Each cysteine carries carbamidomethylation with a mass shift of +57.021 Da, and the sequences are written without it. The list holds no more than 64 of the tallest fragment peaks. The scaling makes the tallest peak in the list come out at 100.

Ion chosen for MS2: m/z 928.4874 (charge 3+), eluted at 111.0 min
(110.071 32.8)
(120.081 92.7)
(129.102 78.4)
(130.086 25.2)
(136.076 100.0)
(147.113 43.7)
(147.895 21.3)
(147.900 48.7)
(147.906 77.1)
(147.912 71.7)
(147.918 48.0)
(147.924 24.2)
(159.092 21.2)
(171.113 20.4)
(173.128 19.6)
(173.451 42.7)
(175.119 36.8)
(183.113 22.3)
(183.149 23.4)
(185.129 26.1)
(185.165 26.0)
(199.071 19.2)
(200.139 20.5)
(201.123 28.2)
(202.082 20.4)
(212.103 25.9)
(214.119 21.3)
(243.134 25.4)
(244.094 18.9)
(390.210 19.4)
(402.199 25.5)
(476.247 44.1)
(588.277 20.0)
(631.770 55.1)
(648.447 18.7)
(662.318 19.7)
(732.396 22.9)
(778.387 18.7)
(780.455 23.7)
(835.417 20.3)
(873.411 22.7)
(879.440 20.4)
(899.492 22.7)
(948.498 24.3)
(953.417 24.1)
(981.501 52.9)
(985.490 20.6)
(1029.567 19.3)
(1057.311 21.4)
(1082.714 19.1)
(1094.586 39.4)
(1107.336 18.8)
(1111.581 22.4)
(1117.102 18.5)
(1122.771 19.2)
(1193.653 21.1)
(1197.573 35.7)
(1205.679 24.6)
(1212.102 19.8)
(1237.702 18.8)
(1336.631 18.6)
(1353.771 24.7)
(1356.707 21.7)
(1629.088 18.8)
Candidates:
- ALGYDVLPIDEVAYAVIYQTISQNK 90%
Chemical formula: C128H199N29O40
Theoretical neutral mass: 2782.4429 Da
Precursor error: -0.9 ppm
Matched intensity: 25%
Bond coverage: 8 of 24
Source protein: L-proline glycine betaine binding ABC transporter protein ProX (proX, A0AA86AIF1)
Protein positions: 57-81
Taxon: Sulfurospirillum multivorans
Observed mass: 2782.440 Da
Residues whose order the peaks leave open: A1-L2, G3-L7, P8-A13, Y14-A15, Y18-I21, S22-N24
Matched peaks: 129.10 y1-H2O+ | 130.09 y1-NH3+ | 136.08 imm(Y) | 147.11 y1+ | 185.13 b2+ | 476.25 y4+ | 732.40 b7+ | 981.50 y8+ | 1094.59 y9+ | 1193.65 y10+ | 1356.71 b13+

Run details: Organisms in this study: Sulfurospirillum multivorans and Sulfurospirillum cavolei NBRC 109482. Sample conditions: material: cells; extract: crude extract, short SDS gel cleanup. The enzyme used for digestion was trypsin. Data were collected with HCD fragmentation on Orbitrap Fusion.